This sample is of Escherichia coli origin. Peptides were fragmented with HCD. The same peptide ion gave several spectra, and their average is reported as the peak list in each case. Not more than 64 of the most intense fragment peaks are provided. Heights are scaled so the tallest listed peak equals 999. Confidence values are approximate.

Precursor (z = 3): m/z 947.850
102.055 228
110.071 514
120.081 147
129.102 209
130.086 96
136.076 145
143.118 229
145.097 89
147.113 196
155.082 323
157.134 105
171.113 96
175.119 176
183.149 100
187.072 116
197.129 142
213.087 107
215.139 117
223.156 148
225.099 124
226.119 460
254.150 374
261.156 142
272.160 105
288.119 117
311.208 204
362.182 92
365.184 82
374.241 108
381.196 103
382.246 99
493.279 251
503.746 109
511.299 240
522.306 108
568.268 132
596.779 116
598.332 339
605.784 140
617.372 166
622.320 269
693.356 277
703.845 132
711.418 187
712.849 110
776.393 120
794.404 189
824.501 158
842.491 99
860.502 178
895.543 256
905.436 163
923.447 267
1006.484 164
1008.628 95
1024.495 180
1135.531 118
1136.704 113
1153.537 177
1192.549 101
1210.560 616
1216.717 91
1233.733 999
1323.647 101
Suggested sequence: LEHIEATETEGITALPGAIALLSHLNK (confidence 99%)
Molecular formula: C126H209N33O41
Calculated mass: 2840.5284 Da
Intensity explained: 82%
Bond coverage: 20 of 26
Protein match: Hexitol phosphatase A (hxpA, P77625)
Location: 71-97
Organism: Escherichia coli
Order not shown by the fragments: L1-I4, A14-L15, P16-A18
Fragment annotation:
102.055 228 immonium E
110.071 514 immonium H
120.081 147 n/a
129.102 209 y_1-H2O
130.086 96 y_1-NH3
136.076 145 n/a
143.118 229 GI-CO internal
145.097 89 n/a
147.113 196 y_1
155.082 323 PG internal
157.134 105 n/a
171.113 96 GI internal
175.119 176 n/a
183.149 100 n/a
187.072 116 EG internal
197.129 142 n/a
213.087 107 n/a
215.139 117 a_2
223.156 148 n/a
225.099 124 SH internal
226.119 460 PGA internal
254.150 374 GIT-H2O internal
261.156 142 y_2
272.160 105 GIT internal
288.119 117 TEG internal
311.208 204 n/a
362.182 92 b_3-H2O
365.184 82 n/a
374.241 108 y_3
381.196 103 n/a
382.246 99 n/a
493.279 251 b_4
503.746 109 b_9-H2O++
511.299 240 y_4
522.306 108 n/a
568.268 132 b_10-H2O++
596.779 116 b_11-H2O++
598.332 339 y_5
605.784 140 b_11++
617.372 166 y_12++
622.320 269 b_5
693.356 277 b_6
703.845 132 b_13-H2O++
711.418 187 y_6
712.849 110 b_13++
776.393 120 b_7-H2O
794.404 189 b_7
824.501 158 y_7
842.491 99 n/a
860.502 178 n/a
895.543 256 y_8
905.436 163 b_8-H2O
923.447 267 b_8
1006.484 164 b_9-H2O
1008.628 95 y_9
1024.495 180 b_9
1135.531 118 b_10-H2O
1136.704 113 n/a
1153.537 177 b_10
1192.549 101 b_11-H2O
1210.560 616 b_11
1216.717 91 y_12-NH3
1233.733 999 y_12
1323.647 101 b_12